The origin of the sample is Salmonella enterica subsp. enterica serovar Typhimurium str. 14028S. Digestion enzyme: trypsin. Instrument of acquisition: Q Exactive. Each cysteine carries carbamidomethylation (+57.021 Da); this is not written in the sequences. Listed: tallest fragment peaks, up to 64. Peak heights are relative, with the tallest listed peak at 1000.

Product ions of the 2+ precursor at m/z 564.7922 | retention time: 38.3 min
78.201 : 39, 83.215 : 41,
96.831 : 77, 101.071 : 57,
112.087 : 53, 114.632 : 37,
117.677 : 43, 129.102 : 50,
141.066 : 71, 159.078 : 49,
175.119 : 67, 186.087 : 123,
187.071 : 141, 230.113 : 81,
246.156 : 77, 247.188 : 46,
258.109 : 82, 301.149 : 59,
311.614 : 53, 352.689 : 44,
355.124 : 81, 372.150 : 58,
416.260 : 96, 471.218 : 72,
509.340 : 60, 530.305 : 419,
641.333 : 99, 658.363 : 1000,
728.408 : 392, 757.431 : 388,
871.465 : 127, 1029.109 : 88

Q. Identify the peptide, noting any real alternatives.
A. ADANVQNAVAR, probability 0.99

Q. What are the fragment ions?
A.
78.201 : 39 unknown, 83.215 : 41 unknown,
96.831 : 77 unknown, 101.071 : 57 immonium Q,
112.087 : 53 immonium R-NH3, 114.632 : 37 unknown,
117.677 : 43 unknown, 129.102 : 50 unknown,
141.066 : 71 unknown, 159.078 : 49 a2,
175.119 : 67 y1, 186.087 : 123 int. AN,
187.071 : 141 b2, 230.113 : 81 a3,
246.156 : 77 y2, 247.188 : 46 unknown,
258.109 : 82 b3, 301.149 : 59 unknown,
311.614 : 53 unknown, 352.689 : 44 unknown,
355.124 : 81 b4-NH3, 372.150 : 58 b4,
416.260 : 96 y4, 471.218 : 72 b5,
509.340 : 60 unknown, 530.305 : 419 y5,
641.333 : 99 y6-NH3, 658.363 : 1000 y6,
728.408 : 392 unknown, 757.431 : 388 y7,
871.465 : 127 y8, 1029.109 : 88 unknown

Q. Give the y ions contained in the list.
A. y1, y2, y4, y5, y6, y7 and y8.